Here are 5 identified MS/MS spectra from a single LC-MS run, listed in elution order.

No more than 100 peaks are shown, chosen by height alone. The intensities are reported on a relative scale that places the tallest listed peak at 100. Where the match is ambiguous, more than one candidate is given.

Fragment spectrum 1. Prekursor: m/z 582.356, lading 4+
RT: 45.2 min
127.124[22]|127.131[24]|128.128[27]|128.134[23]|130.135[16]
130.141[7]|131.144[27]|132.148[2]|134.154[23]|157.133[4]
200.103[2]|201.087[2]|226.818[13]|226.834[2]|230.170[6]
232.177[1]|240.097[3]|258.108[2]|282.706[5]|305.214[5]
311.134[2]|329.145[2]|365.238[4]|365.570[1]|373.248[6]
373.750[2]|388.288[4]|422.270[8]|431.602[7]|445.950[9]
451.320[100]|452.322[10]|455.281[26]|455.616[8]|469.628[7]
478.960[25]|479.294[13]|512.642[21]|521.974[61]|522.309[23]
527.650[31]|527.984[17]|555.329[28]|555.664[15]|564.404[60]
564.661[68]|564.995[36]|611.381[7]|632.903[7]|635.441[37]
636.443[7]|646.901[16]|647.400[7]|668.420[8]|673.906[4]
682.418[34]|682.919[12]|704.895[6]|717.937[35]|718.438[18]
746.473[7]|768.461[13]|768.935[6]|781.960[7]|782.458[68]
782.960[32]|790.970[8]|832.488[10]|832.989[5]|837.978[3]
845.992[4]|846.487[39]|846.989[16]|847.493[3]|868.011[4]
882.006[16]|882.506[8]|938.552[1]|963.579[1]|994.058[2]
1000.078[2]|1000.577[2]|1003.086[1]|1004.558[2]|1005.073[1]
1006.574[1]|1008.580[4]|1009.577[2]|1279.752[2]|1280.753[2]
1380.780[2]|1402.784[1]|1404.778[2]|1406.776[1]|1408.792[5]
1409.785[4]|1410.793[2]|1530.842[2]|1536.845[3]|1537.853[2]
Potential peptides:
* [+304.2071]-RK[+304.2071]AEQAAAEQALK[+304.2071] 99%
Annotated peaks: reporter 127.124, reporter 127.131, reporter 128.128, reporter 128.134, reporter 130.135, reporter 130.141, reporter 131.144, reporter 132.148, reporter 134.154, int(QA) 200.103, int(AE) 201.087, int(EQ-H2O) 240.097, int(EQ) 258.108, y2^2+ 282.706, cleaved tag 305.214, int(AEQ-H2O) 311.134, int(AEQ) 329.145, b4^3+ 365.238, b4^3+ M+1 365.570, b6^3+ 431.602, y1 451.320, y1 M+1 452.322, b7^3+ 455.281, b7^3+ M+1 455.616, b8^3+ 478.960, b8^3+ M+1 479.294, b9^3+ 521.974, b9^3+ M+1 522.309, y2 564.404, b10^3+ 564.661, b10^3+ M+1 564.995, b5^2+ 611.381, y3 635.441, y3 M+1 636.443, b6^2+ 646.901, b6^2+ M+1 647.400, b7-NH3^2+ 673.906, b7^2+ 682.418, b7^2+ M+1 682.919, b8^2+ 717.937, b8^2+ M+1 718.438, y4-NH3 746.473, b9^2+ 782.458, b9^2+ M+1 782.960, b10-NH3^2+ 837.978, b10^2+ 846.487, b10^2+ M+1 846.989, b10^2+ M+2 847.493, b11^2+ 882.006, b11^2+ M+1 882.506, b12^2+ 938.552, y6 963.579

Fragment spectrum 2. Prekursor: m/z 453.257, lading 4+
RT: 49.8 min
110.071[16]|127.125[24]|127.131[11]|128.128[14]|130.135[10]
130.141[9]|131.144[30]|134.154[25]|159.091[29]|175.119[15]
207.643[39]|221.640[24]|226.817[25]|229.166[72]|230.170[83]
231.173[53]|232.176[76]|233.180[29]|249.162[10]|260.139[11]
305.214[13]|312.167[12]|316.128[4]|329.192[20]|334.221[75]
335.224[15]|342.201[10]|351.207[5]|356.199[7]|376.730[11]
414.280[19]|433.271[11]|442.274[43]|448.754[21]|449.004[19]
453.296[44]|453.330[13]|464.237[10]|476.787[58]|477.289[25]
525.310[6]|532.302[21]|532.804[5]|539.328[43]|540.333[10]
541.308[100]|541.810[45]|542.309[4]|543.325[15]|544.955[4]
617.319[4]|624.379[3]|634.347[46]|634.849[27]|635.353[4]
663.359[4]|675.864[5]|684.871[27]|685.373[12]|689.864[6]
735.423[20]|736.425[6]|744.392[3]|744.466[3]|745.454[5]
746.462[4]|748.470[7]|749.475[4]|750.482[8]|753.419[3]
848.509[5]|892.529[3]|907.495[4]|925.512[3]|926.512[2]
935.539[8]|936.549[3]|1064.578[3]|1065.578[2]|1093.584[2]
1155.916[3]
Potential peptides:
* [+304.2071]-HTWESIGRPLPGR 99%
Annotated peaks: imm H 110.071, reporter 127.125, reporter 127.131, reporter 128.128, reporter 130.135, reporter 130.141, reporter 131.144, reporter 134.154, imm W 159.091, y1 175.119, b1^2+ 221.640, cleaved tag 305.214, y3-NH3 312.167, int(WE) 316.128, y3 329.192, b3-H2O^2+ 356.199, y7^2+ 376.730, a1 414.280, y8^2+ 433.271, b1 442.274, precursor-H2O^4+ 448.754, precursor-H2O^4+ M+1 449.004, b5-H2O^2+ 464.237, y9^2+ 476.787, y9^2+ M+1 477.289, b2-H2O 525.310, y10-H2O^2+ 532.302, y10-H2O^2+ M+1 532.804, y5 539.328, y5 M+1 540.333, y10^2+ 541.308, y10^2+ M+1 541.810, y10^2+ M+2 542.309, b2 543.325, y11^2+ 634.347, y11^2+ M+1 634.849, y11^2+ M+2 635.353, b9-H2O^2+ 675.864, b9^2+ 684.871, b9^2+ M+1 685.373, y7-NH3 735.423, y7-NH3 M+1 736.425, y8-NH3 848.509, y9-NH3 935.539, y9-NH3 M+1 936.549, y10-NH3 1064.578, y10-NH3 M+1 1065.578

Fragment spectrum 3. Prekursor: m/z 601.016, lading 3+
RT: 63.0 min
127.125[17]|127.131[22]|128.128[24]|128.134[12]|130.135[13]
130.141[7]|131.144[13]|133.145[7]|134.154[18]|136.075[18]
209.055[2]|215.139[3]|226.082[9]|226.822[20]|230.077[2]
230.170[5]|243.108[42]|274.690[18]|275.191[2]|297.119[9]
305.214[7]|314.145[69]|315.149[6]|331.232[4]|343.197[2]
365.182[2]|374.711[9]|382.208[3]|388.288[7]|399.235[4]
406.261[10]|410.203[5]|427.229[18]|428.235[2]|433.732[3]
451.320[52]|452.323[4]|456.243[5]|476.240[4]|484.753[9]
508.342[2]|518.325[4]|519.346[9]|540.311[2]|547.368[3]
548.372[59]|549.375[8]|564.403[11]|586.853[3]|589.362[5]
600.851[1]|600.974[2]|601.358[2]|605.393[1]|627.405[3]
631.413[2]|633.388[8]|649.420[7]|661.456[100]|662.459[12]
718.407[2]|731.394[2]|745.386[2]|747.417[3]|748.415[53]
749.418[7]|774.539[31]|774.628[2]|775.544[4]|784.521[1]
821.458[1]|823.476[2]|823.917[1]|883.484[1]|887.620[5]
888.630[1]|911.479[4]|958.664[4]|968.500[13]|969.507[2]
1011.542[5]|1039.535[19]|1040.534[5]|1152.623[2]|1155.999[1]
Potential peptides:
* [+304.2071]-TINDYGALTPK[+304.2071] 99%
Annotated peaks: reporter 127.125, reporter 127.131, reporter 128.128, reporter 128.134, reporter 130.135, reporter 130.141, reporter 131.144, reporter 133.145, reporter 134.154, imm Y 136.075, y2^2+ 274.690, y2^2+ M+1 275.191, cleaved tag 305.214, int(GALT) 343.197, b1 406.261, y9^3+ 428.235, y1 451.320, y1 M+1 452.323, b2 519.346, y2 548.372, y2 M+1 549.375, a3 605.393, y3-H2O 631.413, b3 633.388, y3 649.420, b4-NH3 731.394, b4 748.415, b4 M+1 749.418, a5 883.484, b5 911.479, b6 968.500, b6 M+1 969.507, a7 1011.542, b7 1039.535, b7 M+1 1040.534, b8 1152.623

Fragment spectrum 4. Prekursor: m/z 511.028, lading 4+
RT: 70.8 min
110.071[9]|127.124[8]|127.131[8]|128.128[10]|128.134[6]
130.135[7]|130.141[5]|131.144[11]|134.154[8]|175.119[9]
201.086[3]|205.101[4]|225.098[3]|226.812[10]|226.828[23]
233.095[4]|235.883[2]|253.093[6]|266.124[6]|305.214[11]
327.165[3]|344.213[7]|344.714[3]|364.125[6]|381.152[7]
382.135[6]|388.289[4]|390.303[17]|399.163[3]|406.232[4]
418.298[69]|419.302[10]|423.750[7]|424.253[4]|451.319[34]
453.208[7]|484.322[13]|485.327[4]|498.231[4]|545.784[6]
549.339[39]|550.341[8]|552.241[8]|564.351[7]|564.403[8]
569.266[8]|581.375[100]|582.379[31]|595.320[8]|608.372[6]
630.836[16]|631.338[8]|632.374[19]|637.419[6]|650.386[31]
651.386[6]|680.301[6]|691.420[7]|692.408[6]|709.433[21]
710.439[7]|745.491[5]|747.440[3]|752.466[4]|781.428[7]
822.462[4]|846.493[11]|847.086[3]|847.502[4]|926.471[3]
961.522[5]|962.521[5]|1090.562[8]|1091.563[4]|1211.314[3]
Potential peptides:
* [+304.2071]-IMTMAVEDHQPPLVR 99%
Annotated peaks: imm H 110.071, reporter 127.124, reporter 127.131, reporter 128.128, reporter 128.134, reporter 130.135, reporter 130.141, reporter 131.144, reporter 134.154, y1 175.119, int(MT-CO) 205.101, int(DH-CO) 225.098, int(MT) 233.095, int(DH) 253.093, int(HQ) 266.124, cleaved tag 305.214, int(EDH-H2O) 364.125, int(DHQ) 381.152, int(EDH) 382.135, a1 390.303, b1 418.298, b1 M+1 419.302, y7^2+ 423.750, y7^2+ M+1 424.253, y4 484.322, y4 M+1 485.327, y9^2+ 545.784, b2 549.339, b2 M+1 550.341, y5-NH3 564.351, y5 581.375, y5 M+1 582.379, y10^2+ 595.320, y11^2+ 630.836, y11^2+ M+1 631.338, b3-H2O 632.374, b3 650.386, b3 M+1 651.386, y6-NH3 692.408, y6 709.433, y6 M+1 710.439, b4 781.428, y7 846.493, y7 M+1 847.502, y8 961.522, y8 M+1 962.521, y9 1090.562, y9 M+1 1091.563

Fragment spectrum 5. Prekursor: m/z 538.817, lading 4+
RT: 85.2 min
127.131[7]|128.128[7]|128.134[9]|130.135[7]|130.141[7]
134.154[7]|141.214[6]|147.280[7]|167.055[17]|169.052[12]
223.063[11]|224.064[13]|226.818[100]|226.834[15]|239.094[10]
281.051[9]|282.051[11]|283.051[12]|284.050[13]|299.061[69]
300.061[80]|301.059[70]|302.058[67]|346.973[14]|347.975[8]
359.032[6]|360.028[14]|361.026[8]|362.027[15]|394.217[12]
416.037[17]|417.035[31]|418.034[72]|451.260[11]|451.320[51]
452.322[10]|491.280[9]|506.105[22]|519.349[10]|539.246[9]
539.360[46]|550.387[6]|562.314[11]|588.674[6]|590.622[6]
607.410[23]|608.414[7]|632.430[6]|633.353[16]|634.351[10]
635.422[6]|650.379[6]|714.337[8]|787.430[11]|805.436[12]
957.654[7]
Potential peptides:
* [+304.2071]-ADAATAISELNALGVK[+304.2071] 90%
Annotated peaks: reporter 127.131, reporter 128.128, reporter 128.134, reporter 130.135, reporter 130.141, reporter 134.154, y1 451.320, y1 M+1 452.322, b2 491.280, y2 550.387, b3 562.314, y3 607.410, y3 M+1 608.414, b4 633.353, b4 M+1 634.351, b6-H2O 787.430, b6 805.436

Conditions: Digestion protease: trypsin. Instrument used: Orbitrap Fusion Lumos.